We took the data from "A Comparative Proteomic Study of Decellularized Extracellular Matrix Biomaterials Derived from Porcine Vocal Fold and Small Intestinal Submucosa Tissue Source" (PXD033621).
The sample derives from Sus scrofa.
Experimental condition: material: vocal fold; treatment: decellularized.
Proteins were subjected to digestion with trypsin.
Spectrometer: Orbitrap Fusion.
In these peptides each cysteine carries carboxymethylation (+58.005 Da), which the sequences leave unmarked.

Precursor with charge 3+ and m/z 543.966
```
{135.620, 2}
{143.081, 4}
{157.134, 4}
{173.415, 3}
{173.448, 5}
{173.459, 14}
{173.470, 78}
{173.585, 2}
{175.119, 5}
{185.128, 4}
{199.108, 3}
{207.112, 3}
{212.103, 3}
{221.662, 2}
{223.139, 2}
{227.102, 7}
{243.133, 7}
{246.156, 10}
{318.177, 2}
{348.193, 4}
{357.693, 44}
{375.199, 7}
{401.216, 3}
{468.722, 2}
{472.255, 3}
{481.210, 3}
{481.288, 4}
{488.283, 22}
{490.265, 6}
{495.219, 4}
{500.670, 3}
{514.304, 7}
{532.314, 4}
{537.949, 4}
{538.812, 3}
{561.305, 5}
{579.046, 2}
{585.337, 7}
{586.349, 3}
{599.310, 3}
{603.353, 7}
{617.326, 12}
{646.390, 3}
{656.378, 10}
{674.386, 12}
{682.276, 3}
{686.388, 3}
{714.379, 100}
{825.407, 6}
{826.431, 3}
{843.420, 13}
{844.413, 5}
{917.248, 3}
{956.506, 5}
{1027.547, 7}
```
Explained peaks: 175.12 -> y1 +R, 246.16 -> y2 +A, 375.20 -> y3 +E, 488.28 -> y4 +L, 617.33 -> y5 +E, 714.38 -> y6 +P, 357.69 -> y6++, 843.42 -> y7 +E, 956.51 -> y8 +L, 1027.55 -> y9 +A, 143.08 -> b2 +AA, 490.27 -> b5 +SFL, 603.35 -> b6 +L, 674.39 -> b7 +A, 599.31 -> y5-H2O, 825.41 -> y7-H2O, 212.10 -> b3-H2O, 472.26 -> b5-H2O, 585.34 -> b6-H2O, 656.38 -> b7-H2O, 646.39 -> a7, 157.13 -> internal-LA-CO, 185.13 -> internal-LA, 199.11 -> internal-EP-CO, 227.10 -> internal-EP, 243.13 -> internal-LE, 348.19 -> internal-SFL
ID: AASFLLALEPELEAR [99%]
Mods: none
Matched intensity: 64%
Measured neutral mass: 1628.876 Da
Stretches of unproven order: S3-L5